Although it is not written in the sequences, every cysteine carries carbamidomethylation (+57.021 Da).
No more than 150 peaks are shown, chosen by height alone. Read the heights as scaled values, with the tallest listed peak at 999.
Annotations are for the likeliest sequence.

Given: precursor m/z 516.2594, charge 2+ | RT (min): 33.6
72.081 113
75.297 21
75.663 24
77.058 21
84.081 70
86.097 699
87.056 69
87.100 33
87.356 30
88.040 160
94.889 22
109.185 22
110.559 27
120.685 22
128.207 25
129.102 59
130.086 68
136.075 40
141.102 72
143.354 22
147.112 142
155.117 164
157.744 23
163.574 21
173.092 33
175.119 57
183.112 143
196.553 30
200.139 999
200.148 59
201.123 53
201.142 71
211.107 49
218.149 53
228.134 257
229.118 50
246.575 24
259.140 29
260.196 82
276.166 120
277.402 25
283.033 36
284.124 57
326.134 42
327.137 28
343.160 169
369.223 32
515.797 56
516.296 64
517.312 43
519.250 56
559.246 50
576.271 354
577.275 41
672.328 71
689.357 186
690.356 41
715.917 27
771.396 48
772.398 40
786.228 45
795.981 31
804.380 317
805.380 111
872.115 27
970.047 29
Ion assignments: 200.139 is a2 | 86.097 is imm(L/I) | 576.271 is y6 | 804.380 is y8 | 228.134 is b2 | 689.357 is y7 | 343.160 is b3 | 88.040 is imm(D) | 276.166 is y2 | 805.380 is y8 isotope | 672.328 is y7-NH3 | 201.142 is a2 isotope | 87.056 is a1 | 175.119 is y1 | 519.250 is y5 | 201.123 is internal-ID-CO | 229.118 is internal-ID | 559.246 is y6-NH3 | 211.107 is b2-NH3 | 326.134 is b3-NH3 | 577.275 is y6 isotope | 690.356 is y7 isotope | 87.100 is imm(L/I) isotope | 259.140 is y2-NH3
ID: NIDLGGGETR
Probability: 99%
Also possible: nothing close
Modifications: none
Theoretical neutral mass: 1030.5043 Da
Backbone bonds with an ion: 6 of 9
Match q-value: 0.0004
Taxon: Sparus aurata
Observed mass: 1030.504 Da

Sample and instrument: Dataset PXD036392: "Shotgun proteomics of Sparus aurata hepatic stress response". Biological source: Sparus aurata. Experimental condition: material: liver; trial: hypoxia; time: 48 h. Proteolysis: trypsin. The instrument used was Q Exactive.